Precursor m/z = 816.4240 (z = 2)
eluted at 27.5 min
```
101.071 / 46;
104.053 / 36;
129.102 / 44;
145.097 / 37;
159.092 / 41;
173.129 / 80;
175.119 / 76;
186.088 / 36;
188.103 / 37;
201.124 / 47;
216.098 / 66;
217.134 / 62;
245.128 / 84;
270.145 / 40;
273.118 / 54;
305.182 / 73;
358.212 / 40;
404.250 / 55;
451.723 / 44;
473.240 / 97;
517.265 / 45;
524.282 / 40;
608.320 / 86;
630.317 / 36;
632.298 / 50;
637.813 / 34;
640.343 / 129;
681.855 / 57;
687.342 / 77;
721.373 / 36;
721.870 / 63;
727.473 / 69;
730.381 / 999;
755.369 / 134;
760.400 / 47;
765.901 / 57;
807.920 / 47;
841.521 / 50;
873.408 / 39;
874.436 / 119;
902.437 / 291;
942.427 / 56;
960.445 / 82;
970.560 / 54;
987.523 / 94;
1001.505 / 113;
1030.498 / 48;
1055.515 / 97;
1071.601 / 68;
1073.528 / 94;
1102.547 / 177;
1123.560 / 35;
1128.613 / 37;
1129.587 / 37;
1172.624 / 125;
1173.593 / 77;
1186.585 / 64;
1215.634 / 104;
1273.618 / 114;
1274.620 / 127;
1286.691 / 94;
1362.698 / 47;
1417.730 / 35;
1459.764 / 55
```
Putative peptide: TAPFLDLNKDEVNR (confidence 0.99)
Theoretical neutral mass: 1630.8315 Da; Error: +1.2 ppm; Bonds covered: 10 of 13; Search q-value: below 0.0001; Protein's organism: Cellulophaga lytica
Fragment annotation: 730.381 [y12++]; 1102.547 [y9]; 874.436 [y7]; 1215.634 [y10]; 473.240 [PFLD internal]; 987.523 [y8]; 608.320 [y10++]; 245.128 [PF internal]; 175.119 [y1]; 721.870 [y12-NH3++]; 217.134 [PF-CO internal]; 681.855 [y11++]; 765.901 [y13++]; 1459.764 [y12]; 632.298 [y5]; 1362.698 [y11]; 760.400 [y6]; 807.920 [precursor-NH3++]; 358.212 [PFL internal]; 270.145 [b3]; 145.097 [a2]; 721.373 [y12-H2O++]
Further peaks fit a co-eluting peptide: TVSVHYEGSLVSGQVFDSSYKR/3 at m/z 815.74, with 201.124 [b2]; 524.282 [b5]; 640.343 [y5]; 687.342 [b6]; 755.369 [y6]; 873.408 [b8]; 902.437 [y7]; 960.445 [b9]; 1001.505 [y8]; 1073.528 [b10]; 1186.585 [y10]; 1273.618 [y11]

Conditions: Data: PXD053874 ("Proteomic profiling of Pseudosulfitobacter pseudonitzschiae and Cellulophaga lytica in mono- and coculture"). The study covers Cellulophaga lytica and Pseudosulfitobacter pseudonitzschiae. The sample: material: cells from agar colonies; medium: RMAR agar (1.2% agar). The digest was prepared with trypsin. The instrument was Orbitrap Exploris 480, and the fragmentation method was HCD.